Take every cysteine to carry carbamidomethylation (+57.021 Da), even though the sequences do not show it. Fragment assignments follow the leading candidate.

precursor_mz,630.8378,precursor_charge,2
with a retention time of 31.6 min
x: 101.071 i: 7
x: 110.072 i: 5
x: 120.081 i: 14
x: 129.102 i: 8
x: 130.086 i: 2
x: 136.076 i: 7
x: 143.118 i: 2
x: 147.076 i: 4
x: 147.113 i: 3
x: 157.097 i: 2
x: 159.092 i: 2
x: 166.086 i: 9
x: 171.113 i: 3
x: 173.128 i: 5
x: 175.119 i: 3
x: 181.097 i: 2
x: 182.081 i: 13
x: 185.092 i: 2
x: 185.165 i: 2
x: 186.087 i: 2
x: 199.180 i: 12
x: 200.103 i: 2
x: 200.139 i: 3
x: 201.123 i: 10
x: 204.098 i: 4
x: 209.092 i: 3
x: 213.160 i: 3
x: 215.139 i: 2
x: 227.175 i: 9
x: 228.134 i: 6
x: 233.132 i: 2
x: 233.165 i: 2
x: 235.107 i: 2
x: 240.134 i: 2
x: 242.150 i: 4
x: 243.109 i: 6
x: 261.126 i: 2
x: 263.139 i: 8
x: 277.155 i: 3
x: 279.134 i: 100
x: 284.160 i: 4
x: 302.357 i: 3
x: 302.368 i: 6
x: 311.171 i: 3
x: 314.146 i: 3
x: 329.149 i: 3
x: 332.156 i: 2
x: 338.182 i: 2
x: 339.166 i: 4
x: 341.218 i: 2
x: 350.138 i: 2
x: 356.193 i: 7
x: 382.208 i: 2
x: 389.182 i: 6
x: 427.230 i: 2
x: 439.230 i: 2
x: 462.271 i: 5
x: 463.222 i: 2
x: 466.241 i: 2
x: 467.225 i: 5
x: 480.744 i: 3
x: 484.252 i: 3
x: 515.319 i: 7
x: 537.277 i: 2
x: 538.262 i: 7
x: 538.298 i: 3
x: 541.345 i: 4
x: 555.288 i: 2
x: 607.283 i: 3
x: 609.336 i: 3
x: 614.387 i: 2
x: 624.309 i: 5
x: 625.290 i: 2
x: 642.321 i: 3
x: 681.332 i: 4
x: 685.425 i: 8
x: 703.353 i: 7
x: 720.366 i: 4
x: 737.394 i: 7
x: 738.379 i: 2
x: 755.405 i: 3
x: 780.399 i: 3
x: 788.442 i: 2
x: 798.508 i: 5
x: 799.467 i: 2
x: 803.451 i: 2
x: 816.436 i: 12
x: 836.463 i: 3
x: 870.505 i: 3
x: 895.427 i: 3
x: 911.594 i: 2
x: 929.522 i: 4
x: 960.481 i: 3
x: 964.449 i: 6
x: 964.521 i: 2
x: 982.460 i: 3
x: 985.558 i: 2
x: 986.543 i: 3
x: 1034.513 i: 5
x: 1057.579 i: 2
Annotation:
ion	m/z
y2	147.076
y3	204.098
y5	332.156
b6	703.353
b7	816.436
b8	929.522
b9	986.543
b10	1057.579
y3-H2O	186.087
a7	788.442
imm. F	120.081
Peptide matches: {"NRFDAVIIGAGGA": 0.75}

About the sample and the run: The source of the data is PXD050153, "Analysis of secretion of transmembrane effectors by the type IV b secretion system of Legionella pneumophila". Organism(s): Legionella pneumophila. Enzyme used for proteolysis: trypsin. The instrument in this experiment was Q Exactive; ions were fragmented by HCD.